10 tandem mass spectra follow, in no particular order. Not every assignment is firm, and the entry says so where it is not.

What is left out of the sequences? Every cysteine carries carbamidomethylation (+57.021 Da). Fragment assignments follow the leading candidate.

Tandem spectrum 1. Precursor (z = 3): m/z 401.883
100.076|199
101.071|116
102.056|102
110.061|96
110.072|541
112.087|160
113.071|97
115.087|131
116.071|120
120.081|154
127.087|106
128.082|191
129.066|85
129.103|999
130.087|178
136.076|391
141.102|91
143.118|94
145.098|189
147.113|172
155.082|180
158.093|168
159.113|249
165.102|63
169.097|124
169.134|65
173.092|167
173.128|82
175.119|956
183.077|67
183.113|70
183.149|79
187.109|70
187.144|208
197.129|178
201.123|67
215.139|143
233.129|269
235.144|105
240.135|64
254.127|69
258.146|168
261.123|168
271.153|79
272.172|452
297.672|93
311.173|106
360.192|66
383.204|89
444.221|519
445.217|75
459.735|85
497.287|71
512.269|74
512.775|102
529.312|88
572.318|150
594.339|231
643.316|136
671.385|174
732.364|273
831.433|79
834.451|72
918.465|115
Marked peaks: 147.113 (y1), 732.364 (y6), 831.433 (y7), 918.465 (y8), 459.735 (y8 2+), 173.092 (b2), 129.103 (y1-H2O), 130.087 (y1-NH3), 258.146 (y2-H2O), 643.316 (y5-H2O), 155.082 (b2-H2O), 145.098 (a2), 102.056 (imm E), 112.087 (imm R-NH3)
Sequence: ATLSVANRDEK
Estimated probability: 99%
Molecular formula: C49H86N16O19
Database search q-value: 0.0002
Stretches of unproven order: A1-T2, A6-E10

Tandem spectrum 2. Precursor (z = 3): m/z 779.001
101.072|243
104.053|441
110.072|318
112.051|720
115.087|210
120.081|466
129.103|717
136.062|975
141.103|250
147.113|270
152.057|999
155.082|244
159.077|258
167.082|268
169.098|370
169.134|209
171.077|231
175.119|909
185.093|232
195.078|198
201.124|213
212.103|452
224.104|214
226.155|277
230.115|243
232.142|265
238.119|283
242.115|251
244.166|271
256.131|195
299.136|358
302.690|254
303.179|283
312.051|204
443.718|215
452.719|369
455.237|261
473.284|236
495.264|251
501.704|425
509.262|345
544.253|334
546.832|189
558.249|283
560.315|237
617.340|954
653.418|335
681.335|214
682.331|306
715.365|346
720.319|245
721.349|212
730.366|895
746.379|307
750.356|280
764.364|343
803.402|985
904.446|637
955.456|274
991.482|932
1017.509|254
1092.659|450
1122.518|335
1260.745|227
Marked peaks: 175.119 (y1), 232.142 (y2), 303.179 (y3), 473.284 (y5), 560.315 (y6), 617.340 (y7), 746.379 (y8), 803.402 (y9), 904.446 (y10), 452.719 (y10 2+), 991.482 (y11), 1122.518 (y12), 230.115 (b2), 443.718 (y10-H2O 2+), 212.103 (b2-H2O), 299.136 (b3-H3PO4), 455.237 (b4-H3PO4), 681.335 (b6-H3PO4), 501.704 (b9-H3PO4 2+), 558.249 (b10-H3PO4 2+), 101.072 (imm Q), 104.053 (imm M)
Sequence: TQS[Phospho]RPES[Phospho]PGLMSTGEGSGIAGR
Estimated probability: 80%
Competing matches: T[Phospho]QSRPES[Phospho]PGLMSTGEGSGIAGR, probability 15%
Too few site-determining ions to place the modification firmly.

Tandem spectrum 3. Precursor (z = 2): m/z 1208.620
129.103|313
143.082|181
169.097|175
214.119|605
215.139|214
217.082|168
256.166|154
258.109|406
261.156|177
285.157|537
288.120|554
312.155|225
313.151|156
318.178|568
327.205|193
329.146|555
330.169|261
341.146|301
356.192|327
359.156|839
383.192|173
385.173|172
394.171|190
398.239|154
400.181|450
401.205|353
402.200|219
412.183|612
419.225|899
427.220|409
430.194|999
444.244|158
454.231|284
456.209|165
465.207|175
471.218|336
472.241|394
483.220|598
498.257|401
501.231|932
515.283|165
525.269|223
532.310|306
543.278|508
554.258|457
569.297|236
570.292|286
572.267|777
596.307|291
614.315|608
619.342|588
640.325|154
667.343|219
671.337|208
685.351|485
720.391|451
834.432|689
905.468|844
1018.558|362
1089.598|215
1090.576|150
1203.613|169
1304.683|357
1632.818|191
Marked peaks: 261.156 (y2), 318.178 (y3), 419.225 (y4), 532.310 (y5), 619.342 (y6), 720.391 (y7), 834.432 (y8), 905.468 (y9), 1018.558 (y10), 1089.598 (y11), 1304.683 (y13), 1632.818 (y16), 215.139 (b2), 330.169 (b3), 401.205 (b4), 472.241 (b5), 543.278 (b6), 614.315 (b7), 685.351 (b8), 129.103 (y1-H2O), 402.200 (y4-NH3), 515.283 (y5-NH3), 312.155 (b3-H2O), 383.192 (b4-H2O), 454.231 (b5-H2O), 525.269 (b6-H2O), 596.307 (b7-H2O), 667.343 (b8-H2O), 444.244 (a5), 143.082 (internal AA), 214.119 (internal VN), 217.082 (internal TD), 256.166 (internal ALA), 258.109 (internal DAA), 285.157 (internal AVN), 288.120 (internal TDA), 329.146 (internal VND), 356.192 (internal AAVN), 359.156 (internal TDAA), 400.181 (internal AVND), 430.194 (internal NDVT)
Sequence: ITDAAAAAVNDVTNALANTSLTGNK
Estimated probability: 99%
Molecular formula: C100H170N30O39
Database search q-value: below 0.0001
Stretches of unproven order: I1-T2, N10-V12, T13-N14, N24-K25

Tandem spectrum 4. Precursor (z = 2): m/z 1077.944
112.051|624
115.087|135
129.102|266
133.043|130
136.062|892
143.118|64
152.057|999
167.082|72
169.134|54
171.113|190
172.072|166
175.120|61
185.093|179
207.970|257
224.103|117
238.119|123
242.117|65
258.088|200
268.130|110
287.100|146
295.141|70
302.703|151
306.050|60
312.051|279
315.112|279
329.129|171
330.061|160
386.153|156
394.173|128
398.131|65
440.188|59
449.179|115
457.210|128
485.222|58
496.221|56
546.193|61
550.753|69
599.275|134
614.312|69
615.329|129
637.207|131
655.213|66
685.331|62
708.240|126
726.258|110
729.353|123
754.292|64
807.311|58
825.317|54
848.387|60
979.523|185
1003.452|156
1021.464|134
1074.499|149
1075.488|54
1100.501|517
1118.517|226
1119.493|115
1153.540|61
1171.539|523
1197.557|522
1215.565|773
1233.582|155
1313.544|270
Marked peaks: 1313.544 (y11), 171.113 (b2), 457.210 (b5), 185.093 (y2-H3PO4), 729.353 (y7-H3PO4), 1021.464 (y9-H3PO4), 1118.517 (y10-H3PO4), 1215.565 (y11-H3PO4), 268.130 (b3-NH3), 496.221 (b6-H2O), 754.292 (b8-NH3), 825.317 (b9-NH3), 143.118 (a2), 133.043 (imm C(cam))
Sequence: VANGDGPCAPPEYGRETTS[Phospho]P
Estimated probability: 70%
Competing matches: VANGDGPCAPPEYGRET[Phospho]TSP, probability 15%; VANGDGPCAPPEYGRETT[Phospho]SP, probability 10%
Too few site-determining ions to place the modification firmly.

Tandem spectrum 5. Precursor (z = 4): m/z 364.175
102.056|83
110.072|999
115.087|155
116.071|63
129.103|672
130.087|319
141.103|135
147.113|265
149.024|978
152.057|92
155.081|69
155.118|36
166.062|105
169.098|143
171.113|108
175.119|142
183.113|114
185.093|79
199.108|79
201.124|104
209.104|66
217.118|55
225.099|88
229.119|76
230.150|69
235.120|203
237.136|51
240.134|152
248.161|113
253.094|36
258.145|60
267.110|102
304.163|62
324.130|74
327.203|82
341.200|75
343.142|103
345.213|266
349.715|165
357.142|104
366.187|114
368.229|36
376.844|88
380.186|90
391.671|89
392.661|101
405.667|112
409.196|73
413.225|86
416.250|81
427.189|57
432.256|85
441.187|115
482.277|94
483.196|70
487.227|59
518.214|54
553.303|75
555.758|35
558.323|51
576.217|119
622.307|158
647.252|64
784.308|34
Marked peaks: 147.113 (y1), 248.161 (y2), 345.213 (y3), 416.250 (y4), 376.844 (y10 3+), 409.196 (y11 3+), 229.119 (b2), 129.103 (y1-H2O), 130.087 (y1-NH3), 230.150 (y2-H2O), 116.071 (y2-NH3 2+), 327.203 (y3-H2O), 487.227 (y9-H2O 2+), 555.758 (y10-H2O 2+), 201.124 (a2), 324.130 (internal HEG), 102.056 (imm E), 110.072 (imm H)
Sequence: IDPHEGHDHAPTK
Estimated probability: 99%
Molecular formula: C62H92N20O21
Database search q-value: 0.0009
Stretches of unproven order: I1-D2, H4-H9

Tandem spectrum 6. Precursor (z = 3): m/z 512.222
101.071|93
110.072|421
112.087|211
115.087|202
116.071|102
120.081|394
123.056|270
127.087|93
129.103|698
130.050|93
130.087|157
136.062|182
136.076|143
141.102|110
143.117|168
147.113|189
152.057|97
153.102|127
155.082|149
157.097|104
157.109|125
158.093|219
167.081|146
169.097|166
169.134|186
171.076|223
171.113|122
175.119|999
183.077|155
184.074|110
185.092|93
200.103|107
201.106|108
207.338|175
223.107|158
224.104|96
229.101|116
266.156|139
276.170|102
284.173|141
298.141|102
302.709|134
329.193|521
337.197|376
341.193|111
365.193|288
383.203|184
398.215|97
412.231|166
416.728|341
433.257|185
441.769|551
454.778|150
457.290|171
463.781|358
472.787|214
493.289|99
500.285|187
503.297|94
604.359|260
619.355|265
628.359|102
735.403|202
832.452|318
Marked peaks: 175.119 (y1), 329.193 (y3), 457.290 (y4), 604.359 (y5), 735.403 (y6), 832.452 (y7), 416.728 (y7 2+), 157.109 (y1-H2O), 158.093 (y1-NH3), 171.076 (b2-H3PO4), 112.087 (imm R-NH3), 120.081 (imm F)
Sequence: S[Phospho]TAS[Phospho]PVPMFKPGR
Estimated probability: 60%
Competing matches: ST[Phospho]AS[Phospho]PVPMFKPGR, probability 35%
Too few site-determining ions to place the modification firmly.

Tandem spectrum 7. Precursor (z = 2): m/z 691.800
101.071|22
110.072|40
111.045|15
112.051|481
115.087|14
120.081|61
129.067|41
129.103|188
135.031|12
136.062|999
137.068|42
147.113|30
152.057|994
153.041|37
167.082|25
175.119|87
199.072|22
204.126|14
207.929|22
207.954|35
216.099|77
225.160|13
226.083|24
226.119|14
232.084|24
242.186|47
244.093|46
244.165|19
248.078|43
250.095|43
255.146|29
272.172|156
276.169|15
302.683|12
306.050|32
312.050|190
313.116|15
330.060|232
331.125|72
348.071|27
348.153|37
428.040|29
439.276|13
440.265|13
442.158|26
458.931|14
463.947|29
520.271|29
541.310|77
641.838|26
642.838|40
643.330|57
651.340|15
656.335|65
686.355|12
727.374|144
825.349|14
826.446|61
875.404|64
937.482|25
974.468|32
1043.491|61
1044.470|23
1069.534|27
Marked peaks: 175.119 (y1), 272.172 (y2), 825.349 (y7), 216.099 (b2), 331.125 (b3), 255.146 (y2-NH3), 440.265 (y4-H3PO4), 541.310 (y5-H3PO4), 656.335 (y6-H3PO4), 727.374 (y7-H3PO4), 826.446 (y8-H3PO4), 1069.534 (y10-H3PO4), 199.072 (b2-NH3), 313.116 (b3-H2O), 442.158 (b4-NH3), 101.071 (imm Q)
Sequence: TNDQVADTVS[Phospho]PR
Estimated probability: 95%
Molecular formula: C52H88N17O25P
Stretches of unproven order: T1-N2, Q4-V5, A6-S10

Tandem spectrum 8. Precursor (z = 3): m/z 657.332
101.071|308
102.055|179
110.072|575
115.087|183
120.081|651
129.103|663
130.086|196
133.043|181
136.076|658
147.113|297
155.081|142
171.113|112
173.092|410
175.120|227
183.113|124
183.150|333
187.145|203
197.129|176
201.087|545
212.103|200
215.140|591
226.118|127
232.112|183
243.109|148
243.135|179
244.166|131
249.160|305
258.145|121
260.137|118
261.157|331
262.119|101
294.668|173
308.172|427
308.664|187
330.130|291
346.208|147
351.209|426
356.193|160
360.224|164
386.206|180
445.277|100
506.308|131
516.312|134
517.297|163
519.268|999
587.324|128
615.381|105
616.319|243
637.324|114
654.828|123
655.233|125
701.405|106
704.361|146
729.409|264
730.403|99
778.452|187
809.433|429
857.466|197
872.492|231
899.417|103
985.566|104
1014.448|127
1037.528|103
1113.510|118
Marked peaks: 147.113 (y1), 261.157 (y2), 360.224 (y3), 637.324 (y5), 899.417 (y7), 1014.448 (y8), 1113.510 (y9), 171.113 (b2), 308.172 (b3), 519.268 (b5), 260.137 (b5 2+), 616.319 (b6), 308.664 (b6 2+), 729.409 (b7), 857.466 (b8), 129.103 (y1-H2O), 130.086 (y1-NH3), 701.405 (a7), 330.130 (internal VDD), 101.071 (imm Q), 110.072 (imm H), 120.081 (imm F), 136.076 (imm Y)
Sequence: LGHPNPIQVDDFNYVNK
Estimated probability: 99%
Molecular formula: C89H132N24O27
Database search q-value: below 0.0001
Stretches of unproven order: L1-G2, P4-N5, D11-F12, N13-Y14

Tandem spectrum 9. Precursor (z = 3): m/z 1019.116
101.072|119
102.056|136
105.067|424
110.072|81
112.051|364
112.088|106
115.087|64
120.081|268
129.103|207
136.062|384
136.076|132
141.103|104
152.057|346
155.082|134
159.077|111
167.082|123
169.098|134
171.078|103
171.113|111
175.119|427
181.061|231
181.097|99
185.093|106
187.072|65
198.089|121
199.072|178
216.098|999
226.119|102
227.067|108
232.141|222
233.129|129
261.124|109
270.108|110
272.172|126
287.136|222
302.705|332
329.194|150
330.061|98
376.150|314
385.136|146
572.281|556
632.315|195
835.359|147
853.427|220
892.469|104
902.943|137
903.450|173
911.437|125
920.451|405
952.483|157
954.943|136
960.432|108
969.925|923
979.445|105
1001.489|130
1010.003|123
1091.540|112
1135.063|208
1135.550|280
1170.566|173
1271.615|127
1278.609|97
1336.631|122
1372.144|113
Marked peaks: 175.119 (y1), 232.141 (y2), 181.097 (y3 2+), 572.281 (y5), 1001.489 (y20 2+), 216.098 (b2), 287.136 (b3), 632.315 (y12-H3PO4 2+), 853.427 (y18-H3PO4 2+), 902.943 (y19-H3PO4 2+), 952.483 (y20-H3PO4 2+), 1010.003 (y21-H3PO4 2+), 1091.540 (y22-H3PO4 2+), 1135.063 (y23-H3PO4 2+), 1170.566 (y24-H3PO4 2+), 1278.609 (y26-H3PO4 2+), 198.089 (b2-H2O), 199.072 (b2-NH3), 270.108 (b3-NH3), 385.136 (b4-NH3), 101.072 (imm Q), 102.056 (imm E), 112.088 (imm R-NH3), 136.076 (imm Y), 903.450 (y19-H3PO4 2+ isotope)
Sequence: SQADSEASYDVVGAASGVPSRAPNS[Phospho]PNEGR
Estimated probability: 85%
Competing matches: SQADSEASYDVVGAASGVPS[Phospho]RAPNSPNEGR, probability 15%
Too few site-determining ions to place the modification firmly.
Molecular formula: C121H192N39O52P
Stretches of unproven order: S1-Q2, D4-D10, V11-S25, P26-N27

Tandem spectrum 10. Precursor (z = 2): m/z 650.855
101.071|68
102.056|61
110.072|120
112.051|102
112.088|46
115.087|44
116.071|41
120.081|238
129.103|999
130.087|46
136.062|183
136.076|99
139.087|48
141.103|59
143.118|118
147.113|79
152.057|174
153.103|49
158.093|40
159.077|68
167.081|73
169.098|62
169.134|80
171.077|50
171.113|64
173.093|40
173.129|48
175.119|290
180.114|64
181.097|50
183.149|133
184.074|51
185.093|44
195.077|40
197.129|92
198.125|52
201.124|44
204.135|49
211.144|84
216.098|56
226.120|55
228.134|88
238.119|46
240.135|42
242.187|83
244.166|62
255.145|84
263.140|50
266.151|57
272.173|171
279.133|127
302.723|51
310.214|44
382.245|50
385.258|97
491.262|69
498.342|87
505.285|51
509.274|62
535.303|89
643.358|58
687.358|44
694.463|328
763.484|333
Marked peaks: 175.119 (y1), 272.173 (y2), 385.258 (y3), 498.342 (y4), 694.463 (y6), 158.093 (y1-NH3), 255.145 (y2-NH3), 763.484 (y7-H3PO4), 382.245 (y7-H3PO4 2+), 509.274 (b5-H3PO4), 171.077 (a2), 310.214 (internal PVL), 101.071 (imm Q), 112.088 (imm R-NH3)
Sequence: [Gln->pyro-Glu]-QSIKS[Phospho]PVLLPR
Estimated probability: 99%
Molecular formula: C56H98N15O18P
Stretches of unproven order: Q1-S5, P6-V7

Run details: Organism of origin: Neurospora crassa. The digest was prepared with trypsin. The peptides were measured on Q Exactive.